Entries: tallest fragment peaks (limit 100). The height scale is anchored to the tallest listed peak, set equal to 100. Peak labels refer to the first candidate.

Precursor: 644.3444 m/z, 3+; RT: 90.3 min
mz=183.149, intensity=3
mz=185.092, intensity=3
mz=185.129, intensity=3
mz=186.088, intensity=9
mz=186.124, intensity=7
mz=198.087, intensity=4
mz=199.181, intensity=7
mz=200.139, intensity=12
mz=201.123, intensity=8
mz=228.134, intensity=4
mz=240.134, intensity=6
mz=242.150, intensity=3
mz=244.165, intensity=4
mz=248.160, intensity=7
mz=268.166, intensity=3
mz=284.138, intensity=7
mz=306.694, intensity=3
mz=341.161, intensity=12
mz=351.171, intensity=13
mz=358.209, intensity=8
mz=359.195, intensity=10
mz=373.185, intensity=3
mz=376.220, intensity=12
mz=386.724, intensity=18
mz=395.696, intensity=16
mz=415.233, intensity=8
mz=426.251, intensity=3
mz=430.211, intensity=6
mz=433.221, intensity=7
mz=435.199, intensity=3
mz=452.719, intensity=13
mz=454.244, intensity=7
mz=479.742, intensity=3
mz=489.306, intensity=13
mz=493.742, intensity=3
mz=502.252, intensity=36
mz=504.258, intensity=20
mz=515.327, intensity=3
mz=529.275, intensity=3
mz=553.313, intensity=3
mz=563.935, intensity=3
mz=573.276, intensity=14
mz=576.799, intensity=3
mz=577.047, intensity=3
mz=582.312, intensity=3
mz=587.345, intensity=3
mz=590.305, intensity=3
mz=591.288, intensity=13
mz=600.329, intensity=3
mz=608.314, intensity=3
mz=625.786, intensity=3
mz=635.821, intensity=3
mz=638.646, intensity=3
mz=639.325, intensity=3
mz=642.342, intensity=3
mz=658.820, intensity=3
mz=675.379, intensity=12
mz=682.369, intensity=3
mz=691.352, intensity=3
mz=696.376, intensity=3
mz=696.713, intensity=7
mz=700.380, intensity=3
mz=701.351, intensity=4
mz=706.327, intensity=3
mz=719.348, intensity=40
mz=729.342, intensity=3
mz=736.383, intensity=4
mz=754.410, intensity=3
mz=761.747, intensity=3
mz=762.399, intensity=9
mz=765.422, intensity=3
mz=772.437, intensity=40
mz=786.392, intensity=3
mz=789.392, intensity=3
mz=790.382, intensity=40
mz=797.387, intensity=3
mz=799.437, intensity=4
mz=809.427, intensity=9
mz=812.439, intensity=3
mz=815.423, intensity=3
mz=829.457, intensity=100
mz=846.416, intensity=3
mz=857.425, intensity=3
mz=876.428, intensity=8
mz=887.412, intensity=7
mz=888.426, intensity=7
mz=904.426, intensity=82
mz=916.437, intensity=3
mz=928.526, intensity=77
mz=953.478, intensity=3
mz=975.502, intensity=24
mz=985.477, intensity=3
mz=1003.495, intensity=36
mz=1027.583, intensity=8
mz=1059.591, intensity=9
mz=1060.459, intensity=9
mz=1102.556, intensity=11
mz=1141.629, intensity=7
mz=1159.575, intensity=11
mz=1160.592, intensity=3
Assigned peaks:
| m/z | ion |
|---|---|
| 248.160 | y2 +TK |
| 376.220 | y3 +Q |
| 489.306 | y4 +I |
| 675.379 | y5 +W |
| 772.437 | y6 +P |
| 386.724 | y6++ |
| 829.457 | y7 +G |
| 415.233 | y7++ |
| 928.526 | y8 +V |
| 1027.583 | y9 +V |
| 1141.629 | y10 +N |
| 433.221 | b3 +RQ(+0.98)F |
| 504.258 | b4 +A |
| 591.288 | b5 +S |
| 719.348 | b6 +Q |
| 790.382 | b7 +A |
| 395.696 | b7++ |
| 904.426 | b8 +N |
| 452.719 | b8++ |
| 1003.495 | b9 +V |
| 502.252 | b9++ |
| 1102.556 | b10 +V |
| 1159.575 | b11 +G |
| 358.209 | y3-H2O |
| 359.195 | y3-NH3 |
| 812.439 | y7-NH3 |
| 573.276 | b5-H2O |
| 351.171 | b6-H2O++ |
| 887.412 | b8-NH3 |
| 985.477 | b9-H2O |
| 493.742 | b9-NH3++ |
| 691.352 | a6 |
| 876.428 | a8 |
| 975.502 | a9 |
| 186.088 | int(AN) |
| 242.150 | int(IQ) |
| 284.138 | int(PW) |
| 341.161 | int(GPW) |
| 454.244 | int(GPWI) |
| 529.275 | int(WIQT) |
Call: RQ(+0.98)FASQANVVGPWIQTK 0.99
Modifications: deamidation on Q2
Elemental formula: C87H135N25O25
Explained intensity: 76%
From protein: Alpha-actinin-4 (ACTN4, O43707)
Location: 652-668
Taxon: Homo sapiens
Observed mass: 1930.011 Da

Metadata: Organism: Homo sapiens. Recorded for this sample: run type: fraction series; material: cell lysate tryptic digest; method: 2D SCX-RP UHPLC-MS/MS, long gradients; fraction: SCX 500 mM salt step. The proteins had been digested by trypsin. Fragmentation by HCD.